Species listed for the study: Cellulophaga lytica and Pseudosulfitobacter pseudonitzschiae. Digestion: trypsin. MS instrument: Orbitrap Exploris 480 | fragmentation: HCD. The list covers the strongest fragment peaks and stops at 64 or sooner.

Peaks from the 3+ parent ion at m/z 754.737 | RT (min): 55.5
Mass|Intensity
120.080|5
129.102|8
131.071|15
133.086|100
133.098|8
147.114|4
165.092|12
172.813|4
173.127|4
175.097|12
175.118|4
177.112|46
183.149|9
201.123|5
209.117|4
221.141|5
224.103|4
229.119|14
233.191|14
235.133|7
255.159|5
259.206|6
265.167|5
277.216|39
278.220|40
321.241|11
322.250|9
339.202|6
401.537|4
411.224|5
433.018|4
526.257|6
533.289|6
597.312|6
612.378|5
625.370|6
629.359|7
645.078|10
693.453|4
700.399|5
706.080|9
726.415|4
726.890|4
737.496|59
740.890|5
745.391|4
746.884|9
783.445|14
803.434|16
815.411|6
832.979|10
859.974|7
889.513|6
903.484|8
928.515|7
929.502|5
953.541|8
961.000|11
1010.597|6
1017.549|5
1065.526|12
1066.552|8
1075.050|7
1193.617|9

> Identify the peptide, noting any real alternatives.
LDLDSIIAEVKAQYEDIAQK
Confidence: 99%
Next best: n/a

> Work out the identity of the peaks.
y14^2+ 803.434
b2 229.119
y9 1065.526
y3-17^2+ 165.092
y17^2+ 961.000
y10 1193.617
y13^2+ 746.884
y19-17^2+ 1066.552
y16^2+ 903.484
y1-18 129.102
y19^2+ 1075.050
y15^2+ 859.974
b5-18 526.257
y10^2+ 597.312
y18^2+ 1017.549
a2 201.123
y1 147.114

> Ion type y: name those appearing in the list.
y1, y9, y10, y13, y14, y15, y16, y17, y18 and y19.